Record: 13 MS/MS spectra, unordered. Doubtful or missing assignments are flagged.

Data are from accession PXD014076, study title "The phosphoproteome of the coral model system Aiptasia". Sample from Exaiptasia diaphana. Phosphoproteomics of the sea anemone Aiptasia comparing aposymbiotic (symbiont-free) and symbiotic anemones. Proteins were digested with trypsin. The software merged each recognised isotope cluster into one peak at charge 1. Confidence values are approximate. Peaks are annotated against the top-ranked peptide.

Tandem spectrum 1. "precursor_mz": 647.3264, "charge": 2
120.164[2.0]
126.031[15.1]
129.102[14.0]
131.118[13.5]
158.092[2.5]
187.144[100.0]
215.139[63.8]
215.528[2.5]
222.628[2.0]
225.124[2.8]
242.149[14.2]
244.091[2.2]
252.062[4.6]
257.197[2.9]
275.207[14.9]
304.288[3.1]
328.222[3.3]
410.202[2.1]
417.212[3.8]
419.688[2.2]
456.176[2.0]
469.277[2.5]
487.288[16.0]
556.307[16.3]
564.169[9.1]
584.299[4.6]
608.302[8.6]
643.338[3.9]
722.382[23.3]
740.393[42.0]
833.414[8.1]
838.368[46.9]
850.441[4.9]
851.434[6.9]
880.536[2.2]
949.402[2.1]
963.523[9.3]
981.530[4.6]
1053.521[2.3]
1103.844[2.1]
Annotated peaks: y2 +KK (275.207), y4 +PD (487.288), y7 +PSS[+79.9663] (838.368), y7++ (419.688), b2 +TI (215.139), b3 +I (328.222), y1-H2O (129.102), y2-H2O (257.197), y4-H2O (469.277), y5-H3PO4 (556.307), y6-H3PO4 (643.338), y7-H3PO4 (740.393), y8-NH3 (949.402), y9-H3PO4 (981.530), a2 (187.144), internal-IQ (242.149), internal-PSS[+79.9663]PD (564.169)
Candidate sequences: {"TIIQPSS[+79.9663]PDKK": 0.98}
Intensity explained: 73% | Cleavages seen: 5 of 10

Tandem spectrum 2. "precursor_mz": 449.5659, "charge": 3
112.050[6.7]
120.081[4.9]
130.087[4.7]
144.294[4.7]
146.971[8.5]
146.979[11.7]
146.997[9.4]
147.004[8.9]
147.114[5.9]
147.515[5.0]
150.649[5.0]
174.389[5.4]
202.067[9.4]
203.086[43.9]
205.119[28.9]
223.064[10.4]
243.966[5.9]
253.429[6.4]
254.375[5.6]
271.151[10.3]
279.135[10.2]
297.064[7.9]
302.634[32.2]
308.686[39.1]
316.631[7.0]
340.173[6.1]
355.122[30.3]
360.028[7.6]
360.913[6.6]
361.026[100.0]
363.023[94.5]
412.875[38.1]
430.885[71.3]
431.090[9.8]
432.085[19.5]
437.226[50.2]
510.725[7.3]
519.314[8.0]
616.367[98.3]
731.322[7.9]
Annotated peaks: y1 +K (147.114), y5 (519.314), y6 +P (616.367), y6++ (308.686), b2 +RN (271.151), b5++ +S[+79.9663]PP (316.631), b6 +V (731.322), y1-NH3 (130.087), b3-H3PO4 (340.173), b4-H3PO4 (437.226)
Candidate sequences: {"RNS[+79.9663]PPVPALTSK": 0.99}
Intensity explained: 28% | Cleavages seen: 5 of 11 | Protein: Centrosome and spindle pole-associated protein 1 C-terminal domain-containing protein (A0A913XYY3)

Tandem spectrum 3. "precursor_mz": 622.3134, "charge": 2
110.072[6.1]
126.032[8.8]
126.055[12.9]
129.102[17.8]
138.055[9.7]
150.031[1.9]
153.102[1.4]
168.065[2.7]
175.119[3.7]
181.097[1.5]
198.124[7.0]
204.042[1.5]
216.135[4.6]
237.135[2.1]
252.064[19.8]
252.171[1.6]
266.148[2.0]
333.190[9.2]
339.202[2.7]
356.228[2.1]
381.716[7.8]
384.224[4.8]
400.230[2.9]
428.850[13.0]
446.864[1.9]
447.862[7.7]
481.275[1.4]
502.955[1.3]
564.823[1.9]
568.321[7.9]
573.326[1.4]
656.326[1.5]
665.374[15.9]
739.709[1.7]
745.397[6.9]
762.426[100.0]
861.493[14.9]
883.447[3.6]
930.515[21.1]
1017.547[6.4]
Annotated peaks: y1 +R (175.119), y3 +PQ (400.230), y5 +PA (568.321), y6 +P (665.374), y6++ (333.190), y7 +P (762.426), y7++ (381.716), y8 +V (861.493), b2 +KS (216.135), y7-NH3 (745.397), y9-H3PO4 (930.515), y10-H3PO4 (1017.547), b2-H2O (198.124), b4-H3PO4 (384.224), b5-H3PO4 (481.275), prec-H3PO4++ (573.326), internal-PPA (266.148)
Candidate sequences: {"KSS[+79.9663]VPPPAPQR": 0.98}
Intensity explained: 63% | Cleavages seen: 7 of 10 | Protein: IMD domain-containing protein (A0A913X240)

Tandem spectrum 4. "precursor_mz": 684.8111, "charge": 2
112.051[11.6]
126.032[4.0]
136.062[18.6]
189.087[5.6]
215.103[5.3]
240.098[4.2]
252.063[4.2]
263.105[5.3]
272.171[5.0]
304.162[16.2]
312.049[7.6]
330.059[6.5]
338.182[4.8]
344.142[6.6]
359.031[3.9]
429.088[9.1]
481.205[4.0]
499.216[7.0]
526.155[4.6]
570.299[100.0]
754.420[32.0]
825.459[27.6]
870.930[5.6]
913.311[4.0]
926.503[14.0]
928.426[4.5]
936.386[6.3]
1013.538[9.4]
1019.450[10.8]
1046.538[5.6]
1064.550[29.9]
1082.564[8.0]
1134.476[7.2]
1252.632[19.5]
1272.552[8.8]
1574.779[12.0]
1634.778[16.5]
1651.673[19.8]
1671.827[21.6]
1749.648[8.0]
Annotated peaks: y2 +PR (272.171), y5 +PNS (570.299), y7 +AL (754.420), y8 +A (825.459), y9 +T (926.503), y10 +S (1013.538), b2 +ST (189.087), y11-H3PO4 (1082.564), b5-H2O (526.155)
Candidate sequences: {"STS[+79.9663]STAALPNSPR": 0.90}
Intensity explained: 41% | Cleavages seen: 7 of 12 | Protein: CRK SH3-binding GNRP (A0A913XJ01)

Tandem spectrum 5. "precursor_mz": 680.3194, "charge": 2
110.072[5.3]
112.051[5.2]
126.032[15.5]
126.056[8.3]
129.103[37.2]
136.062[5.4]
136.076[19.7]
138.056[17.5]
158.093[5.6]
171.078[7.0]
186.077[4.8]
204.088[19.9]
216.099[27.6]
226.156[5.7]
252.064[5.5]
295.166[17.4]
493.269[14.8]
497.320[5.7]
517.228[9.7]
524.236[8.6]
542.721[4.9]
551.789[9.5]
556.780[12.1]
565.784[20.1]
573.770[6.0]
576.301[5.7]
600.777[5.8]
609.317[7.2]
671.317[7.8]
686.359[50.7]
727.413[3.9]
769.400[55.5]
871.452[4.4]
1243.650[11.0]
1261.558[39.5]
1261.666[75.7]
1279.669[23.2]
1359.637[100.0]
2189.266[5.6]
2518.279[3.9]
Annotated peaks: y2 +YL (295.166), y4 +PT (493.269), b2 +SQ (216.099), b6 (686.359), y5-H3PO4 (576.301), b7-H3PO4 (769.400), b9-H2O++ (524.236), b10-H3PO4++ (565.784), prec-H2O++ (671.317), prec (1359.637), Imm-Y (136.076)
Candidate sequences: {"SQEGRKT[+79.9663]PTYL": 0.98}
Intensity explained: 47% | Cleavages seen: 4 of 10 | Protein: Uncharacterized protein (A0A913XSK5)

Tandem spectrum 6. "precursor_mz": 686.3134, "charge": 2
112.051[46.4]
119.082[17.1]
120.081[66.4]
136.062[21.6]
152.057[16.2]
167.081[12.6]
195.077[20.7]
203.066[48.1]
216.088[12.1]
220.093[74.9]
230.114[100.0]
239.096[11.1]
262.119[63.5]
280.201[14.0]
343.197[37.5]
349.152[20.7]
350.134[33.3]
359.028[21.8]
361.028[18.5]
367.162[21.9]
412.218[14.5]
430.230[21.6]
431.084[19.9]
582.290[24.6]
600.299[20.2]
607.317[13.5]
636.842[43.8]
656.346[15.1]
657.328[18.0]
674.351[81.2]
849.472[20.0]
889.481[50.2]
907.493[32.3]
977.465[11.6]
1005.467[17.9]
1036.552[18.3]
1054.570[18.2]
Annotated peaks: y2 +NS (220.093), y3 +F (367.162), y6 +PPI (674.351), b2 +TQ (230.114), b3 +L (343.197), b4 +S (430.230), b9 (1005.467), y2-NH3 (203.066), y3-H2O (349.152), y3-NH3 (350.134), y6-H2O (656.346), y6-NH3 (657.328), b4-H2O (412.218), b6-H3PO4 (600.299), b9-H3PO4 (907.493), a9 (977.465), internal-FN (262.119), Imm-F (120.081)
Candidate sequences: {"TQLSST[+79.9663]PPIFNS": 0.65, "TQLSS[+79.9663]TPPIFNS": 0.30}
Protein: SSD domain-containing protein (A0A913XS01)

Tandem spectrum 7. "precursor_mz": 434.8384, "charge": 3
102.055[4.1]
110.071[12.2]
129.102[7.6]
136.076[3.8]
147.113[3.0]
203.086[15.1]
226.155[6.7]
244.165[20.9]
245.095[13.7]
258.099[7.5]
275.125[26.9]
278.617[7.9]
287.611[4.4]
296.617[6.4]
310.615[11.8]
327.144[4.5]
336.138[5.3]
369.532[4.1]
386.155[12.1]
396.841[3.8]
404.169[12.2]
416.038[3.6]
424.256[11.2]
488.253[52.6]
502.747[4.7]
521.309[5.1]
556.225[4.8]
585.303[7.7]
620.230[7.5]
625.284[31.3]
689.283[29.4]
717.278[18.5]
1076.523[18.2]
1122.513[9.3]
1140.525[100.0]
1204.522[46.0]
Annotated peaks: y1 +K (147.113), y2 +P (244.165), y4 +PM[+15.9949] (488.253), y5 +P (585.303), b2 +HH (275.125), b3 +E (404.169), y1-H2O (129.102), y2-H2O (226.155), y4-CH4SO (424.256), y5-CH4SO (521.309), b3-H2O (386.155), b5-H3PO4 (620.230), b5-H3PO4++ (310.615), b6-H3PO4 (717.278), Imm-E (102.055), Imm-H (110.071)
Candidate sequences: {"HHEM[+15.9949]S[+79.9663]PPM[+15.9949]PK": 0.99}
Intensity explained: 40% | Cleavages seen: 6 of 9

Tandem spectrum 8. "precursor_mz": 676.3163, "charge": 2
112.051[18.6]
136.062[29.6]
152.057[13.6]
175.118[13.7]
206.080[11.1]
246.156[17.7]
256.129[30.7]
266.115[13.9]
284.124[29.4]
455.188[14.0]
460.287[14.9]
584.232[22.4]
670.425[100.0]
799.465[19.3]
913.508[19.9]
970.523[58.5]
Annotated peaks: y1 +R (175.118), y2 +A (246.156), y4 +TL (460.287), y6 +PL (670.425), y7 +E (799.465), y8 +N (913.508), y9 +G (970.523), b3-H3PO4 (284.124), b5-H3PO4 (455.188), b6-H3PO4 (584.232)
Candidate sequences: {"[+42.0106]-AS[+79.9663]TGNEPLTLAR": 0.90, "[+42.0106]-AST[+79.9663]GNEPLTLAR": 0.05}
Intensity explained: 73% | Cleavages seen: 7 of 11 | Protein: Protein lin-7 homolog (A0A913Y0U6)

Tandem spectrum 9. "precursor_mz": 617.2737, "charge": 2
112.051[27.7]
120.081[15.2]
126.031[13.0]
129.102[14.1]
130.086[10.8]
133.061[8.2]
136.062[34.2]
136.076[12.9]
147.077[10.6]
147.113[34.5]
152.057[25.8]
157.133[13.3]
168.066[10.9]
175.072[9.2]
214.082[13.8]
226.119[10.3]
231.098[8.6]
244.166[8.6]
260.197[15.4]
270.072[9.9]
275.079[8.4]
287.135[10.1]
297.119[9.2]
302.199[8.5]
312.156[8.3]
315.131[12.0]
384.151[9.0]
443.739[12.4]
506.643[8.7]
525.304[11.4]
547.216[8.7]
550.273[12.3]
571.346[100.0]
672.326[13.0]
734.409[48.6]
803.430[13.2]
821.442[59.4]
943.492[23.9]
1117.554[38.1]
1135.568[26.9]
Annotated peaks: y1 +K (147.113), y2 +L (260.197), y5 +PDV (571.346), y6 +Y (734.409), y7 +S (821.442), y1-H2O (129.102), y1-NH3 (130.086), y7-H2O (803.430), b3-H3PO4 (214.082), b4-H3PO4 (315.131), internal-PDV (312.156), Imm-Y (136.076)
Candidate sequences: {"SS[+79.9663]GTSYPDVLK": 0.60, "S[+79.9663]SGTSYPDVLK": 0.25, "SSGT[+79.9663]SYPDVLK": 0.10}
Protein: Serine protease 1 (PRSS1, P00760)

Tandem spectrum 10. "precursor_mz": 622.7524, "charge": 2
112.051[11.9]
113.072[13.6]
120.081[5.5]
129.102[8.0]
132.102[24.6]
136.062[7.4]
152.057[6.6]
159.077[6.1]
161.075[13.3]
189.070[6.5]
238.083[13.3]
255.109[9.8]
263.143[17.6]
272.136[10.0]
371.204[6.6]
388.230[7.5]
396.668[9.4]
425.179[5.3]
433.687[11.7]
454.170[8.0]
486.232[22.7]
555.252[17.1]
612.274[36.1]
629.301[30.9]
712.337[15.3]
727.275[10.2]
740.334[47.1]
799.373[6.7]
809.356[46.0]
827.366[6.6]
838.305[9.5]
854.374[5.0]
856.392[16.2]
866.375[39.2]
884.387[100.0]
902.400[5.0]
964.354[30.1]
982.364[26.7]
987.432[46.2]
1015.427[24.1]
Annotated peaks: y1 +L (132.102), y2 +M (263.143), b2 +DR (272.136), b3 +V (371.204), b4 +D (486.232), b7 +S[+79.9663]GQ (838.305), b9 +SG (982.364), b2-NH3 (255.109), b5-H3PO4 (555.252), b6-H3PO4 (612.274), b7-H3PO4 (740.334), b8-H3PO4 (827.366), b8-H2O++ (454.170), b9-H3PO4 (884.387), b9-H2O (964.354), b10-H3PO4 (1015.427), internal-GM-CO (161.075), internal-GM (189.070)
Candidate sequences: {"DRVDS[+79.9663]GQSGML": 0.99}
Intensity explained: 56% | Cleavages seen: 6 of 10

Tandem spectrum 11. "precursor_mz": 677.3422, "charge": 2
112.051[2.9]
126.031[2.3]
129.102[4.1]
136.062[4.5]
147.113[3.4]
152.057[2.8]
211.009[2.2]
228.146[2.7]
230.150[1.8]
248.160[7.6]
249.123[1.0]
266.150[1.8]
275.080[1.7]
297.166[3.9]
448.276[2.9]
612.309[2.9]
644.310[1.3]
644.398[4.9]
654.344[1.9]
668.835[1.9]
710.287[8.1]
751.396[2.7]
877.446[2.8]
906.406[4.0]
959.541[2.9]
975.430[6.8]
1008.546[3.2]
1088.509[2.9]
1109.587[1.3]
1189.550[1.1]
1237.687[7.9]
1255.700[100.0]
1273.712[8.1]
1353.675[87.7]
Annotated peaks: y1 +K (147.113), y2 +T (248.160), y4 +SI (448.276), y6 +PV (644.398), y9 +SVE (959.541), b2 +RA (228.146), b6 (710.287), b8 +PV (906.406), y1-H2O (129.102), y2-H2O (230.150), b3-H3PO4 (297.166), b6-H3PO4 (612.309), b9-H2O (975.430), b10-H3PO4 (1008.546), b10-H2O (1088.509), b11-H3PO4 (1109.587), prec-NH3++ (668.835), prec (1353.675)
Candidate sequences: {"RAS[+79.9663]SVEPVSITK": 0.95}
Intensity explained: 51% | Cleavages seen: 6 of 11 | Protein: guanylate cyclase (A0A913YRJ0)

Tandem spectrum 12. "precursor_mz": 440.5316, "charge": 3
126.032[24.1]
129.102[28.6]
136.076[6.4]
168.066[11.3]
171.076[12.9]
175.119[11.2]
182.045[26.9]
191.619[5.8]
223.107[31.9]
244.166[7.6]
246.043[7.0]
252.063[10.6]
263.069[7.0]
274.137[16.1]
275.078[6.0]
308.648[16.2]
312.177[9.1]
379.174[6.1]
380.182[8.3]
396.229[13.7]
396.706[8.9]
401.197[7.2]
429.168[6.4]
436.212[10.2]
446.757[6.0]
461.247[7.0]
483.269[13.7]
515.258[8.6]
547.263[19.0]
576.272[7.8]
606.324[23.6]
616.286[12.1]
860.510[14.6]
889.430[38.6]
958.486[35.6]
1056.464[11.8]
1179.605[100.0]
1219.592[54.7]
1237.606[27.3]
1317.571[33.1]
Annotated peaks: y1 +R (175.119), y3 +M[+15.9949]G (379.174), y5 +PA (547.263), y5++ (274.137), b5 (606.324), y5-CH4SO (483.269), y6-H3PO4 (616.286), y6-H3PO4++ (308.648)
Candidate sequences: {"KFSDKS[+79.9663]PAM[+15.9949]GR": 0.90}
Intensity explained: 17% | Cleavages seen: 4 of 10

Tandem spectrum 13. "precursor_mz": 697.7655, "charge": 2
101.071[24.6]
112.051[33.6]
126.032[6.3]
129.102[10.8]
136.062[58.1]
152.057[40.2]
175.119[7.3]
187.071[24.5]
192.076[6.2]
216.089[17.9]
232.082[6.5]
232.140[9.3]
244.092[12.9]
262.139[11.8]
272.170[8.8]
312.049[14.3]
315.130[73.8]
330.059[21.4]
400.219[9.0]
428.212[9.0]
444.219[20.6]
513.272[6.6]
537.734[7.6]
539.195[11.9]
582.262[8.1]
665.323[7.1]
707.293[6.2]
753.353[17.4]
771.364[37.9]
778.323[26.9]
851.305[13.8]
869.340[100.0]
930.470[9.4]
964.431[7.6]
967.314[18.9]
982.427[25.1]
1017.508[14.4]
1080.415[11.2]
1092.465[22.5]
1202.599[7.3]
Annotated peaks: y2 +DK (262.139), y8 (967.314), b2 +AD (187.071), b3 +Q (315.130), b4 +L (428.212), y1-H2O (129.102), y8-H3PO4 (869.340), y9-H3PO4 (982.427), a4 (400.219), Imm-Q (101.071)
Candidate sequences: {"ADQLGS[+79.9663]NSS[+79.9663]LDK": 0.35, "ADQLGS[+79.9663]NS[+79.9663]SLDK": 0.30, "ADQLGSNS[+79.9663]S[+79.9663]LDK": 0.25}
Protein: Signal-induced proliferation-associated 1-like protein 3 (A0A913Y7G8)